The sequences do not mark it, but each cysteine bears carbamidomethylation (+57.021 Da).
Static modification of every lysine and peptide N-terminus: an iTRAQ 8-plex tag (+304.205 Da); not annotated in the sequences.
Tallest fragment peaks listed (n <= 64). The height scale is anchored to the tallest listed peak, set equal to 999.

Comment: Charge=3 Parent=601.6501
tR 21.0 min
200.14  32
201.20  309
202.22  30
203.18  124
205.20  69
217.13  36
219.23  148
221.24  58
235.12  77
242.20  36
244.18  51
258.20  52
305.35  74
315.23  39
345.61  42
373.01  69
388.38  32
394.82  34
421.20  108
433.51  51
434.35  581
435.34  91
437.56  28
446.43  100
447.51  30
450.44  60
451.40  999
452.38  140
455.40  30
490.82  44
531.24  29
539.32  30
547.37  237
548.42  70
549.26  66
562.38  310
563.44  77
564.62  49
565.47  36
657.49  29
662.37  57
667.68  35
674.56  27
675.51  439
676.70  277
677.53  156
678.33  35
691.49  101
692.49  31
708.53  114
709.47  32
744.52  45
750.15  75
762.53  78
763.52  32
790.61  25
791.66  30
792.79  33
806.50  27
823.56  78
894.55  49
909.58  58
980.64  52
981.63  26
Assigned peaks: {"y1+": 451.40, "b1+": 434.35, "b3+": 675.51, "b2+": 547.37, "y1+ iso1": 452.38, "y3+": 708.53, "y3-NH3+": 691.49, "b5-H2O++": 446.43, "b1+ iso1": 435.34, "y4+": 823.56, "b4+": 762.53, "b5+": 909.58, "b6+": 980.64, "y5+": 894.55, "b4-H2O+": 744.52, "b6++": 490.82, "y3+ iso1": 709.47, "b4+ iso1": 763.52, "y3-NH3+ iso1": 692.49, "b3-H2O+": 657.49, "y4-NH3+": 806.50, "b6+ iso1": 981.63}
Best match: ELQSM(ox)ADQEK (high, 99%)
Calculated monoisotopic mass: 1801.9341 Da | Matched intensity: 53% | Bond coverage: 8 of 9 | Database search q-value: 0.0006 | Source protein: Pyrroline-5-carboxylate reductase 2 (Pycr2, Q6AY23) | Protein positions: 267-276 | Order not shown by the fragments: Q8-E9

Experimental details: The material is from Rattus rattus. Conditions of this sample: material: INS-1E insulinoma cells; strain: INS-1E. For digestion, trypsin was used. Note that the data were acquired on LTQ Orbitrap Velos with CID fragmentation. Fragment masses are of low resolution, good to about 0.5 m/z.